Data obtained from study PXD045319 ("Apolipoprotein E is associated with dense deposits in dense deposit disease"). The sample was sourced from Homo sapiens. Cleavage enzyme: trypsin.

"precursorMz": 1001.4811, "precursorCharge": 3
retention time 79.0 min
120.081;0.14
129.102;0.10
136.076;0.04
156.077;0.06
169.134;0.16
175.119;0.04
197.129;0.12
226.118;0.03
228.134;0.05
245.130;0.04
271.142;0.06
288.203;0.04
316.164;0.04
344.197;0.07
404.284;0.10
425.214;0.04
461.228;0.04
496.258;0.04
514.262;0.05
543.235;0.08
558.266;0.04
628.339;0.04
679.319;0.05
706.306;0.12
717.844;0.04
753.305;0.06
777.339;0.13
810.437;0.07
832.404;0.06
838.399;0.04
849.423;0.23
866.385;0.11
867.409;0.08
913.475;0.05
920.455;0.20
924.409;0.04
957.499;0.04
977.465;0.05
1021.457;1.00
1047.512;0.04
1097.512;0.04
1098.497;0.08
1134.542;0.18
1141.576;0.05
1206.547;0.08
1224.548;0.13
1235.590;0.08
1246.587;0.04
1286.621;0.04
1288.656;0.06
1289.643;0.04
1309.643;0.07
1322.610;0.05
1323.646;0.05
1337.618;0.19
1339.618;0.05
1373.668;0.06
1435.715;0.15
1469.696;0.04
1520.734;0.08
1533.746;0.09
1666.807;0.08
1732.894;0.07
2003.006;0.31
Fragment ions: [(1021.457, "y8"), (849.423, "b8"), (920.455, "b9"), (1337.618, "b13"), (1134.542, "y9"), (169.134, "internal-PV-CO"), (120.081, "immonium F"), (1224.548, "b12"), (777.339, "y6"), (197.129, "internal-PV"), (706.306, "y5"), (1533.746, "b15"), (1206.547, "b12-H2O"), (1235.590, "y10"), (543.235, "y4"), (344.197, "internal-PVF"), (753.305, "internal-PFAYC[+57.0215]N"), (156.077, "y1"), (832.404, "b8-NH3"), (977.465, "b10"), (679.319, "b6"), (1322.610, "y11"), (228.134, "internal-NI"), (136.076, "immonium Y"), (924.409, "y7"), (717.844, "b14^2"), (425.214, "b8^2"), (245.130, "internal-PF"), (316.164, "internal-PFA"), (1469.696, "y12")]
Assignment: AHNQDLGLAGSC[+57.0215]LPVFSTLPFAYC[+57.0215]NIH
Assignment confidence: firm
Modified residues: carbamidomethylation on C12 and carbamidomethylation on C24; Precursor error: -0.0 ppm; Bond coverage: 17 of 26; Source protein: Collagen alpha-4(IV) chain (COL4A4, P53420); Protein's organism: Homo sapiens; Neutral mass: 3001.421 Da; Specificity: one end was not made by the enzyme